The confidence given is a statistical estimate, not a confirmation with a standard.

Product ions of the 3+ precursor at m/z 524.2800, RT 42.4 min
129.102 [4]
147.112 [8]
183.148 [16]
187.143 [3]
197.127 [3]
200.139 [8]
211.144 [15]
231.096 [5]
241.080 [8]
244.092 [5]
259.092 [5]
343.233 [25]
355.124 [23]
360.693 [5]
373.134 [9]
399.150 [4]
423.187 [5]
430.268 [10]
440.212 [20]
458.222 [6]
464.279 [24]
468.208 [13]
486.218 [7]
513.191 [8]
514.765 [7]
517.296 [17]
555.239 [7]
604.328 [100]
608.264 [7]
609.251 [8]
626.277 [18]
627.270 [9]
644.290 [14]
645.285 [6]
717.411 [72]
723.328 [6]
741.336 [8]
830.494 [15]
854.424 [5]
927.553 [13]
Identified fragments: y6+ = 604.33; y7+ = 717.41; y3+ = 343.23; y9++ = 464.28; b3-H2O+ = 355.12; b6-H2O+ = 626.28; y5+ = 517.30; int PL-CO = 183.15; int PL = 211.14; y8+ = 830.49; b6+ = 644.29; y9+ = 927.55; b4-H2O+ = 468.21; y4+ = 430.27; b3+ = 373.13; y1+ = 147.11; b2-H2O+ = 241.08; b7+ = 741.34; b5-H2O+ = 555.24; b4+ = 486.22; a4+ = 458.22; b7-H2O+ = 723.33; b8+ = 854.42; a2+ = 231.10; b2+ = 259.09; int EN = 244.09; y1-H2O+ = 129.10; int PV = 197.13
Candidate: EENISAPLISSSPVK
Confidence: near certain
Lower-ranked matches: n/a
Chemical formula: C68H115N17O25 | Monoisotopic mass: 1569.8250 Da | Error: -4.3 ppm | Cleavages seen: 11 of 14 | Source protein: FERM domain-containing protein 3 (FRMD3, A2A2Y4) | Residues: 405-419 | Protein's organism: Homo sapiens | Residues whose order the peaks leave open: S5-A6, P13-V14

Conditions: The sample was sourced from Homo sapiens. The digesting enzyme was trypsin. Ion dissociation was performed by HCD.